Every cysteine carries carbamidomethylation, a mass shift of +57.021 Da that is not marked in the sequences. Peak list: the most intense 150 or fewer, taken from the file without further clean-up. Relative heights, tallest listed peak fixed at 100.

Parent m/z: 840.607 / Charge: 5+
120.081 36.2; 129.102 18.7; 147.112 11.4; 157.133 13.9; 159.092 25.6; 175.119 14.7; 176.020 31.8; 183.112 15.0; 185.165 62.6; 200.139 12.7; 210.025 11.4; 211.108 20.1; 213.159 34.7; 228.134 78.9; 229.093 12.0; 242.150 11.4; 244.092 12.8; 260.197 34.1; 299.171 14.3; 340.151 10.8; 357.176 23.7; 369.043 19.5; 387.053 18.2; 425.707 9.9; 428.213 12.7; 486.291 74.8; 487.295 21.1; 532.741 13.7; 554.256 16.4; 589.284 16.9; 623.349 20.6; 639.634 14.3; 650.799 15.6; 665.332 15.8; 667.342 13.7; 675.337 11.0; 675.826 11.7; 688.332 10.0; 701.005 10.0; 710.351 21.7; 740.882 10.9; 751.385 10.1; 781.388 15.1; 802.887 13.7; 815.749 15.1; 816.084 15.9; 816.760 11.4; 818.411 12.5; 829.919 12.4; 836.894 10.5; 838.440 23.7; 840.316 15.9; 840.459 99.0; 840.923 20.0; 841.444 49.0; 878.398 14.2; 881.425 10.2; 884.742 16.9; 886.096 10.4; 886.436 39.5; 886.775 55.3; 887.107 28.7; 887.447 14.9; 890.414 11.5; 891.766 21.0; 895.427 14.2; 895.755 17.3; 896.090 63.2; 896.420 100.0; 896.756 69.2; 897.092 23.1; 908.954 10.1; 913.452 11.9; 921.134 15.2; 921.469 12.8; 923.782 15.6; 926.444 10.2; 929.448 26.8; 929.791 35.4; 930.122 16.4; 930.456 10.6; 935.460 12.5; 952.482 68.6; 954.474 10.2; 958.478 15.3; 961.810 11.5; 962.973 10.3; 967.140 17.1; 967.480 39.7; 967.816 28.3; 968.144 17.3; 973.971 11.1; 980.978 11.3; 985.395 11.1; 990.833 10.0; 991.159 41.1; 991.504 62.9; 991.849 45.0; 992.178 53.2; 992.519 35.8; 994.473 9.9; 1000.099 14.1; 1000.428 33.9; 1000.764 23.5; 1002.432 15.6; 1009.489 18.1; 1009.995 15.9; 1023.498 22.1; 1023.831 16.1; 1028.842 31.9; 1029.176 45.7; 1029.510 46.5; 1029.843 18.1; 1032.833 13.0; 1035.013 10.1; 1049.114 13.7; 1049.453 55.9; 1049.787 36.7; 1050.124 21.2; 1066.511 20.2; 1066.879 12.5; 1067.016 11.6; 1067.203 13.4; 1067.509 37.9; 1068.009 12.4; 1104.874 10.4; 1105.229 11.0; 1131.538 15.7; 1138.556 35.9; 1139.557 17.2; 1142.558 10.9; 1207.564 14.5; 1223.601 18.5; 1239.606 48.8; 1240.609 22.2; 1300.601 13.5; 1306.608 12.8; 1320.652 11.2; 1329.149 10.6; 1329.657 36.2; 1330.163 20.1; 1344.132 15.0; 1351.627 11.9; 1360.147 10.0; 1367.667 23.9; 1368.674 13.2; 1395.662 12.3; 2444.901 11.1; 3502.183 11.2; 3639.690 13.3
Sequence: none found
Neutral mass: 4197.999 Da

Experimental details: The sample: organism: Glycine max; material: soybean protein isolate; extract: alkaline extraction, acid precipitation, soluble at pH 7.2, ultrafiltration 3 kDa. Proteins were cut into peptides with trypsin. Acquisition: HCD on Orbitrap Exploris 480.